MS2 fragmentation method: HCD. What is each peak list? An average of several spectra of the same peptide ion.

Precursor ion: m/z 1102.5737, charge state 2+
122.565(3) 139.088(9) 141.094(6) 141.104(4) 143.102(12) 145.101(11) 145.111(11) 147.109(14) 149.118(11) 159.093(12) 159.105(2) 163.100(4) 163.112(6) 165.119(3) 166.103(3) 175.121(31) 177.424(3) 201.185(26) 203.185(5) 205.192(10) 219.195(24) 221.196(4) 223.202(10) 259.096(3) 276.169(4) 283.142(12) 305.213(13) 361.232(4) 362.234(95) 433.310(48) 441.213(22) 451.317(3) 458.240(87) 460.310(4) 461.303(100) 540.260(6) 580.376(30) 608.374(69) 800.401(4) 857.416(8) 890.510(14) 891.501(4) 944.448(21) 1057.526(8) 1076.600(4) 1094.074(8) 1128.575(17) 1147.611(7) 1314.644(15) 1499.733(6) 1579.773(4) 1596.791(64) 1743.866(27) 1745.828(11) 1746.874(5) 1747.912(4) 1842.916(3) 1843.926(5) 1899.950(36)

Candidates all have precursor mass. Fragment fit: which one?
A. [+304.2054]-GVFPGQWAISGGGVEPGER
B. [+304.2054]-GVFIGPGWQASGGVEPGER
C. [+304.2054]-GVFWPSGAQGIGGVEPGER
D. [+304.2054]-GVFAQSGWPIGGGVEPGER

Chosen: A ([+304.2054]-GVFPGQWAISGGGVEPGER).

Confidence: very strong, 99%
Assignments:
  175.12 y1 +R
  458.24 y4 +PGE
  800.40 y8
  857.42 y9 +G
  944.45 y10 +S
  1057.53 y11 +I
  1128.58 y12 +A
  1314.64 y13 +W
  1499.73 y15 +GQ
  1596.79 y16 +P
  1743.87 y17 +F
  1842.92 y18 +V
  362.23 b1 +[+304.2054]-G
  461.30 b2 +V
  608.37 b3 +F
  890.51 b6 +PGQ
  1076.60 b7 +W
  1147.61 b8 +A
  1746.87 b15
  1843.93 b16 +P
  441.21 y4-NH3
  1579.77 y16-NH3
  433.31 a2
  580.38 a3
  1094.07 prec-NH3^2+
  283.14 internal PGQ
  540.26 internal PGQWA
  159.09 W immonium
  305.21 whole tag
  891.50 b6 isotope